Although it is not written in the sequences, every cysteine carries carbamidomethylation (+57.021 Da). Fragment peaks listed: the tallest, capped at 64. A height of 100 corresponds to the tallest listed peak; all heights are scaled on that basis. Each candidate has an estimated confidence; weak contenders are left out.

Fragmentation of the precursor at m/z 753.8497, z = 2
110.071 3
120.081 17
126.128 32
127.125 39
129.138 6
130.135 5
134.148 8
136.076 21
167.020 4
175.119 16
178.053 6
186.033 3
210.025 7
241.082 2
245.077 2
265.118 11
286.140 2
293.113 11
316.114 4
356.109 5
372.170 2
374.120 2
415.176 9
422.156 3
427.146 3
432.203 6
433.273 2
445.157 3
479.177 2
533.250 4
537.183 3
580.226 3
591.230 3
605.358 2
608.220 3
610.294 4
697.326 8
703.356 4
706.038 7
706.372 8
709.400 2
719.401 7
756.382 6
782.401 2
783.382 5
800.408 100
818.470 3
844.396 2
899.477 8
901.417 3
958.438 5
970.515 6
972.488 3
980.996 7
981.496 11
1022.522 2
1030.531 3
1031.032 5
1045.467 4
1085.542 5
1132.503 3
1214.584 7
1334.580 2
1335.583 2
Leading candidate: YEEDAVPGLTPCR
Certainty: confident
Calculated mass: 1505.6820 Da
Precursor mass error: +1.9 ppm
Bonds covered: 9 of 12
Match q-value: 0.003
Source protein: Cytochrome b-c1 complex subunit 1, mitochondrial (Uqcrc1, Q9CZ13)
Protein positions: 257-269
Termini: one end was not made by the enzyme
Residues the ladder does not order: Y1-E2, G8-L9, P11-C12
Peak labels:
imm Y 136.076
y1+ 175.119
int ED 245.077
a2+ 265.118
int DAV 286.140
b2+ 293.113
int EDA 316.114
int EED-H2O 356.109
int EED 374.120
y3-NH3+ 415.176
b3+ 422.156
y3+ 432.203
int EEDA 445.157
y4+ 533.250
b4+ 537.183
a5+ 580.226
b5+ 608.220
y6+ 703.356
y7-H2O+ 782.401
y7-NH3+ 783.382
y7+ 800.408
y8+ 899.477
y9+ 970.515
y10+ 1085.542
y11+ 1214.584

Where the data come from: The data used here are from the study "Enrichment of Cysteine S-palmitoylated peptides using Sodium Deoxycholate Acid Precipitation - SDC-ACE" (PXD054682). Species in the dataset: Acyrthosiphon pisum and Mus musculus. Conditions of this sample: material: tissue membrane protein fraction (pooled TMT mix of six tissues); tmt channels: kidney, heart, brain, liver, brown adipose tissue, white adipose tissue (2 replicates each), tissue mixture; extract: SDC-ACE enriched de-palmitoylated peptides; method: TMTpro labelling, high pH RP fractionation, Orbitrap Exploris 480, HCD; fraction: high pH fraction 01. The digesting enzyme was trypsin. Peptide fragmentation: HCD.